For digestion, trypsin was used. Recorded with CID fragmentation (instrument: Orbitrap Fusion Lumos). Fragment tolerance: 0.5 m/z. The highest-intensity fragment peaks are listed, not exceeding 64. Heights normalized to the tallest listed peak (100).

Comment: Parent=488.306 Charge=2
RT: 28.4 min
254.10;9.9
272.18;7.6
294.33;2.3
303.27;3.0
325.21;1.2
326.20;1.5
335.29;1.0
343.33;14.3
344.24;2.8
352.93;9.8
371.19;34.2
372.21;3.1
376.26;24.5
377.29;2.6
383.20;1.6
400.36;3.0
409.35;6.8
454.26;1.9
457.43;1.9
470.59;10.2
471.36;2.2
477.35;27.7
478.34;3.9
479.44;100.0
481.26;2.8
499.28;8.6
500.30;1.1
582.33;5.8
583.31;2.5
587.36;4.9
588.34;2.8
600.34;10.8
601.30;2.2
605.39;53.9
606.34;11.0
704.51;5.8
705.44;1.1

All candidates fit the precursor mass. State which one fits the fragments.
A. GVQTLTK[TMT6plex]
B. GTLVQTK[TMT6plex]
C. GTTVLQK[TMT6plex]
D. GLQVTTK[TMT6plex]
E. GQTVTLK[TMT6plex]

Answer: B
Ion matches (b and y): 4 for A, 10 for B, 3 for C, 4 for D and 2 for E.

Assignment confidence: high
Fragment matches:
- prec-18^2, 479.44
- y3, 605.39
- b4, 371.19
- y2, 477.35
- y1, 376.26
- y3 iso1, 606.34
- b6, 600.34
- b3-18, 254.10
- y4^2, 352.93
- b5, 499.28
- b3, 272.18
- y5^2, 409.35
- y4, 704.51
- b6-18, 582.33
- y3-18, 587.36
- y2 iso1, 478.34
- b4 iso1, 372.21
- b5-18, 481.26
- y1 iso1, 377.29
- b6 iso1, 601.30
- y4 iso1, 705.44
- b5 iso1, 500.30